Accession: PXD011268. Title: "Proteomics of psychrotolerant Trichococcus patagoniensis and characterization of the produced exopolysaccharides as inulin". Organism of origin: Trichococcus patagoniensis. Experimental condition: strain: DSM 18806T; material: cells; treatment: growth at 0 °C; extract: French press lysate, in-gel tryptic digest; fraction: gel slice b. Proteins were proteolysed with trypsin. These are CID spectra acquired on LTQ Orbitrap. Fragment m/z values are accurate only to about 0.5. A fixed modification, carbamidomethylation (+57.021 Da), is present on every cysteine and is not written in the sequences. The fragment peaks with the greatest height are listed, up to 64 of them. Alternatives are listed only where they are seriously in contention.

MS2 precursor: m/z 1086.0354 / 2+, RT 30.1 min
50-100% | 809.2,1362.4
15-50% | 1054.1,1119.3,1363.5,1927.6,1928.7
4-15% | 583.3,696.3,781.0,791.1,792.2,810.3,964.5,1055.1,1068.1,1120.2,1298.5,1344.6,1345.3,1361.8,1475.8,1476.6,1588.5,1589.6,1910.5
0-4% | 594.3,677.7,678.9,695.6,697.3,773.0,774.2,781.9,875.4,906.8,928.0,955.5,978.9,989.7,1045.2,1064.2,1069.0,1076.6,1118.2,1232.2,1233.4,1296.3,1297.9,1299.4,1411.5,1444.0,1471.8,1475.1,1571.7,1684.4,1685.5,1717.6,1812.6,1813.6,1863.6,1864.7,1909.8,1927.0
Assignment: TNTHELIPM[Oxidation]ENFQIQDPK, probability 0.99
Mods: oxidation on M9
Intensity explained: 66%
Organism: Trichococcus patagoniensis
Measured neutral mass: 2170.056 Da
Assigned peaks:
696.3	b6
697.3	b6 isotope
791.1	b7-H2O
792.2	b7-NH3
809.2	b7
810.3	b7 isotope
875.4	y7
928.0	y15++
964.5	b16++
1118.2	y9
1344.6	y11-H2O
1362.4	y11
1363.5	y11 isotope
1475.8	y12
1476.6	y12 isotope
1588.5	y13
1589.6	y13 isotope
1717.6	y14
1812.6	b15
1813.6	b15 isotope
1909.8	b16-H2O
1927.6	b16
1928.7	b16 isotope